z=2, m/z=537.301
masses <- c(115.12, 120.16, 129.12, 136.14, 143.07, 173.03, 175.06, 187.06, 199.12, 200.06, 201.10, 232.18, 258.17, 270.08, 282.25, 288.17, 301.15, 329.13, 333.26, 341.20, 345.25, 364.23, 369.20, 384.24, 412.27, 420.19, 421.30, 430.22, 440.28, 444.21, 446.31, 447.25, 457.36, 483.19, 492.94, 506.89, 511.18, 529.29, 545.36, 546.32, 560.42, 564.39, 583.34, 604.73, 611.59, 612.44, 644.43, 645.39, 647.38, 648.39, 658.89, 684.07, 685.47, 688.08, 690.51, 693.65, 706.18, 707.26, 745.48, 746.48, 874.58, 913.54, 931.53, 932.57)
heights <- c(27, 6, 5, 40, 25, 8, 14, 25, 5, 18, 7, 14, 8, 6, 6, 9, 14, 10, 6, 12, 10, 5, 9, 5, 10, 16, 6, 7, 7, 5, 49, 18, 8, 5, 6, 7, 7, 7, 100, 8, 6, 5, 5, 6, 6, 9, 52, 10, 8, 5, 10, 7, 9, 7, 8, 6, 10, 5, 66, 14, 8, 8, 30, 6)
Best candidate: AAGETVVTIGR
Match confidence: firm, 99%
Molecular formula: C45H80N14O16
Calculated monoisotopic mass: 1072.5877 Da
Intensity explained: 63%
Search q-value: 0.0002
Source protein: Phosphoribosylformylglycinamidine cyclo-ligase (purM, A0A7Y7URL1)
Location: 338-348
Residues whose order the peaks leave open: none
Ion assignments: 175.06 y1 +R | 232.18 y2 +G | 345.25 y3 +I | 446.31 y4 +T | 545.36 y5 +V | 644.43 y6 +V | 745.48 y7 +T | 874.58 y8 +E | 931.53 y9 +G | 143.07 b2 +AA | 200.06 b3 +G | 329.13 b4 +E | 430.22 b5 +T | 529.29 b6 +V | 913.54 y9-H2O | 457.36 y9-H2O++ | 412.27 b5-H2O | 511.18 b6-H2O | 115.12 a2 | 301.15 a4 | 447.25 y4 isotope | 546.32 y5 isotope | 645.39 y6 isotope | 746.48 y7 isotope | 932.57 y9 isotope

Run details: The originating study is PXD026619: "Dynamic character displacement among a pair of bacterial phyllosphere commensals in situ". Species in the dataset: Rhizobium sp. Leaf68 and Sphingomonas sp. Leaf257. Cell pellets lysed in urea with sonication, reduced, alkylated, trypsin digested, C18 desalted; analysed by nanoUPLC on Orbitrap Fusion Tribrid, 3% ACN/0.1% FA resolubilization. Proteolytic enzyme: trypsin. Instrument: Orbitrap Fusion (fragmentation by HCD). Fragments were measured at unit resolution, so match them within 0.5 m/z.